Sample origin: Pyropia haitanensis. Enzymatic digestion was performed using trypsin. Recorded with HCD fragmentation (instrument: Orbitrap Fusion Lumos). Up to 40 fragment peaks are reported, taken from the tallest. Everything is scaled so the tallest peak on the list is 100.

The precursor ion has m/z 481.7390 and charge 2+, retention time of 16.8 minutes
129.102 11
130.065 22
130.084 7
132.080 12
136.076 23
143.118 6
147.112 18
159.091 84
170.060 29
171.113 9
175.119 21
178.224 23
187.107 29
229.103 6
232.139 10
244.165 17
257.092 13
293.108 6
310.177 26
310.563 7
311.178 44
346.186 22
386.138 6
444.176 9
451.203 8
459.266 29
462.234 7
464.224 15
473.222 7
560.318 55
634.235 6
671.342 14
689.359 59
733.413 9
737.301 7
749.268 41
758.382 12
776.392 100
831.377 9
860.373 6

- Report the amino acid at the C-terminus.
  Arginine [R].

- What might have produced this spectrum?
  WSETLNGR
Certainty: 0.99

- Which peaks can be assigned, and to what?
  W immonium = 159.09 | y(1) = 175.12 | y(2) = 232.14 | y(3) = 346.19 | y(4) = 459.27 | precursor-NH3(2+) = 473.22 | y(5) = 560.32 | y(6)-H2O = 671.34 | y(6) = 689.36 | y(7)-H2O = 758.38 | y(7) = 776.39